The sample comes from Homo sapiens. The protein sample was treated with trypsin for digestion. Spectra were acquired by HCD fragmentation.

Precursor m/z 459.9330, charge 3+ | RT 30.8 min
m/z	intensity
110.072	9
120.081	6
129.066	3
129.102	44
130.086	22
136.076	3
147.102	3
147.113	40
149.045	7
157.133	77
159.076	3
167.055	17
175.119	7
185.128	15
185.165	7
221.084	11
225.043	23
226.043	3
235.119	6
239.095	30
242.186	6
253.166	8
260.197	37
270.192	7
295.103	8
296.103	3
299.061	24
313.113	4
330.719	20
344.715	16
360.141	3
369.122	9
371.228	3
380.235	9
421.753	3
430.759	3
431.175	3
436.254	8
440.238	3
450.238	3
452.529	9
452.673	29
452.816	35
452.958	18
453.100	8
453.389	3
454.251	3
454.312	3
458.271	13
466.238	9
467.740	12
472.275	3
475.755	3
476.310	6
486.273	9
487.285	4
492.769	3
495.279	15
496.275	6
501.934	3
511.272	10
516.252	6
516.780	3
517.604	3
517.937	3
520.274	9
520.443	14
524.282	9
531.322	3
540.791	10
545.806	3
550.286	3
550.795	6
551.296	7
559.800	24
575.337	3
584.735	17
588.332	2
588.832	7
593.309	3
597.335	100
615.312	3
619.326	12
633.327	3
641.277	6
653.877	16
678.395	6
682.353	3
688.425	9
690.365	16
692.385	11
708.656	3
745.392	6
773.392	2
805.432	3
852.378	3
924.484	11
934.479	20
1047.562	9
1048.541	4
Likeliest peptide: AIIRPHATEEIK
Probability correct: 99%
PTMs: none | Chemical formula: C61H104N18O18 | Monoisotopic mass: 1376.7776 Da | Intensity explained: 50% | Cleavages seen: 10 of 11 | Source protein: Centrosomal protein of 192 kDa (CEP192, Q8TEP8) | Location: 1434-1445 | Organism: Homo sapiens | Measured neutral mass: 1376.777 Da
Fragment assignments: {"147.113": "y(1) +K", "260.197": "y(2) +I", "619.326": "y(5) +TEE", "690.365": "y(6) +A", "924.484": "y(8) +PH", "540.791": "y(9)(2+) +R", "597.335": "y(10)(2+) +I", "653.877": "y(11)(2+) +I", "436.254": "y(11)(3+)", "185.128": "b(2) +AI", "454.312": "b(4) +IR", "688.425": "b(6) +PH", "344.715": "b(6)(2+)", "380.235": "b(7)(2+) +A", "430.759": "b(8)(2+) +T", "495.279": "b(9)(2+) +E", "559.800": "b(10)(2+) +E", "129.102": "y(1)-H2O", "130.086": "y(1)-NH3", "242.186": "y(2)-H2O", "371.228": "y(3)-H2O", "588.332": "y(10)-H2O(2+)", "421.753": "b(8)-H2O(2+)", "486.273": "b(9)-H2O(2+)", "550.795": "b(10)-H2O(2+)", "157.133": "a(2)", "235.119": "PH internal", "270.192": "IR internal", "360.141": "TEE internal", "431.175": "ATEE internal", "110.072": "imm(H)", "551.296": "b(10)-H2O(2+) iso1"}